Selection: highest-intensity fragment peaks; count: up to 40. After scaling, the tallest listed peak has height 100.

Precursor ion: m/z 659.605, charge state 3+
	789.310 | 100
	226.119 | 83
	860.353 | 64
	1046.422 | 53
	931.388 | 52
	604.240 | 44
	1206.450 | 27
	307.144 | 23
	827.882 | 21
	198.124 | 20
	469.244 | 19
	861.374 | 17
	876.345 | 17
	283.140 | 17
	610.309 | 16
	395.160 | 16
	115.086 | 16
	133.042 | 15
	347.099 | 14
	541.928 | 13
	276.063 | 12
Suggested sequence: PQGSVSSQC[Carbamidomethyl]DAAGQC[Carbamidomethyl]HC[Carbamidomethyl]K
Conf.: 99%
Molecular formula: C75H121N27O30S3
Matched intensity: 85%
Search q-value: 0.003
Neutral mass: 1975.793 Da
Cleavage: one end was not made by the enzyme
Order taken from the database: P1-Q2, S4-V5, S6-Q8, G13-Q14, C15-H16, C17-K18
Peak annotations: {"y2": 307.144, "y4": 604.240, "y6": 789.310, "y6++": 395.160, "y7": 860.353, "y10": 1206.450, "y16++": 876.345, "b2": 226.119, "b3": 283.140, "b5": 469.244, "b9": 931.388, "b10": 1046.422, "a2": 198.124, "internal C[Carbamidomethyl]D": 276.063, "immonium C(cam)": 133.042}

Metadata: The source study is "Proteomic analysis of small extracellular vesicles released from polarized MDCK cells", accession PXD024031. Species: Canis lupus familiaris. Sample details: strain: MDCK; material: small extracellular vesicles (100,000 g pellet) from conditioned medium; medium: culture medium without fetal bovine serum. Enzyme used for proteolysis: trypsin. Mass spectrometer used: Q Exactive.